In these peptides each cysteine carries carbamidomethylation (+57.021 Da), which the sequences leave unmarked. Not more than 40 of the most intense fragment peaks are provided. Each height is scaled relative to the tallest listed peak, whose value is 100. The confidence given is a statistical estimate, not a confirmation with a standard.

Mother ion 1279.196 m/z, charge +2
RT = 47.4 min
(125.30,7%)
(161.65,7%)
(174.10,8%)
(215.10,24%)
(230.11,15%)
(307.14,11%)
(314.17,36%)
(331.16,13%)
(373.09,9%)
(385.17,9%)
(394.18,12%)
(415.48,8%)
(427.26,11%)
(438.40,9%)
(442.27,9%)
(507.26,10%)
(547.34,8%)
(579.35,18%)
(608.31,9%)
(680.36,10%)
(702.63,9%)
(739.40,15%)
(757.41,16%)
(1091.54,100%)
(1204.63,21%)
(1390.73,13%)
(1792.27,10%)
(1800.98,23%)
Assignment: DVVLTQTPLSLSVIPGETVTISCK
ID confidence: 0.90
Mods: only the fixed ones; Calculated monoisotopic mass: 2556.3721 Da; Bond coverage: 11 of 23; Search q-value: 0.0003; Order not shown by the fragments: D1-V2, T5-T7, P8-L11, S12-V13, P15-V19, C23-K24
Assignments:
307.14: y2
394.18: y3
507.26: y4
608.31: y5
1091.54: y10
1204.63: y11
1390.73: y13
1800.98: y17
215.10: b2
314.17: b3
427.26: b4
757.41: b7
739.40: b7-H2O
230.11: internal TQ
331.16: internal TQT
385.17: internal PGET
442.27: internal VLTQ

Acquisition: For digestion, trypsin was used. The mass spectrometer used for acquisition was Q Exactive.